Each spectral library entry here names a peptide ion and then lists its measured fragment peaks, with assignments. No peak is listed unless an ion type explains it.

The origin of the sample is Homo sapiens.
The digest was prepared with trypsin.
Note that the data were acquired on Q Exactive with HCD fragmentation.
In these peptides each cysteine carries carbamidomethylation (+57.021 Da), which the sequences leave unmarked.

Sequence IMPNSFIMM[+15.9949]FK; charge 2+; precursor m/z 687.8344
x=1130.524 y=76 = y9
x=1066.535 y=225 = y9-CH4SO
x=1033.476 y=216 = y8
x=969.486 y=230 = y8-CH4SO
x=919.437 y=204 = y7
x=855.438 y=396 = y7-CH4SO
x=832.409 y=62 = y6
x=768.407 y=94 = y6-CH4SO
x=685.347 y=288 = y5
x=621.345 y=299 = y5-CH4SO
x=572.257 y=429 = y4
x=508.260 y=435 = y4-CH4SO
x=446.204 y=77 = internal-PNSF
x=441.215 y=311 = y3
x=377.217 y=239 = y3-CH4SO
x=348.192 y=82 = internal-SFI
x=299.135 y=269 = internal-PNS
x=294.182 y=290 = y2
x=281.124 y=228 = internal-PNS-H2O
x=245.132 y=170 = b2
x=217.137 y=1000 = a2
x=147.113 y=440 = y1
x=130.087 y=224 = y1-NH3
x=129.102 y=379 = y1-H2O
x=120.081 y=365 = Imm-F
x=104.054 y=161 = Imm-M
Certainty: high, 95%

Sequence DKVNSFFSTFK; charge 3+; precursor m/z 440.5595
x=629.329 y=114 = y5
x=544.271 y=37 = b5
x=526.266 y=45 = b5-H2O
x=482.262 y=130 = y4
x=457.242 y=35 = b4
x=395.232 y=46 = y3
x=343.196 y=25 = b3
x=336.157 y=15 = internal-FST
x=325.187 y=36 = b3-H2O
x=318.145 y=76 = internal-FST-H2O
x=294.182 y=122 = y2
x=276.171 y=19 = y2-H2O
x=244.130 y=21 = b2
x=226.119 y=30 = b2-H2O
x=214.119 y=17 = internal-VN
x=202.083 y=16 = internal-NS
x=147.113 y=106 = y1
x=130.087 y=55 = y1-NH3
x=129.103 y=136 = y1-H2O
x=120.081 y=1000 = Imm-F
Certainty: very high, 99%